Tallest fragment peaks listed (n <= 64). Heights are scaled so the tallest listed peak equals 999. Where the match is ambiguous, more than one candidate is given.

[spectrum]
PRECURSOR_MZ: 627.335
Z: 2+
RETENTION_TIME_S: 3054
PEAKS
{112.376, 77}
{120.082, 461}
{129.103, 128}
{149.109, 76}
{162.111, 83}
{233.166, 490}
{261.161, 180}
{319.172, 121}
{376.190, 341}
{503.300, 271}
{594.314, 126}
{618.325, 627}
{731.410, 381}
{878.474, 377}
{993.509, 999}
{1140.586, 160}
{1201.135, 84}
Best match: LFDFLDALSGR
Confidence in the match: secure
Runners-up: none in contention
Monoisotopic mass: 1252.6452 Da
Matched intensity: 88%
Bond coverage: 7 of 10
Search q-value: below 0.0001
From protein: M23 family peptidase (C3Y92_01080, A0A4P6HGM4)
Neutral mass: 1252.655 Da
Residues whose order the peaks leave open: A7-L8, S9-R11
Assignments: 993.509 -> y9 | 618.325 -> y6 | 233.166 -> a2 | 120.082 -> immonium F | 731.410 -> y7 | 878.474 -> y8 | 376.190 -> b3 | 503.300 -> y5 | 261.161 -> b2 | 1140.586 -> y10 | 319.172 -> y3

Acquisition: Experimental condition: material: cells; genotype: wild type; treatment: electron donor: methanol; dose: 20 mM; medium: sulfate basal medium with cobalt and vitamin B12; time: mid-exponential phase. Cleavage enzyme: trypsin. MS2 spectra: HCD, acquired on Orbitrap Exploris 480.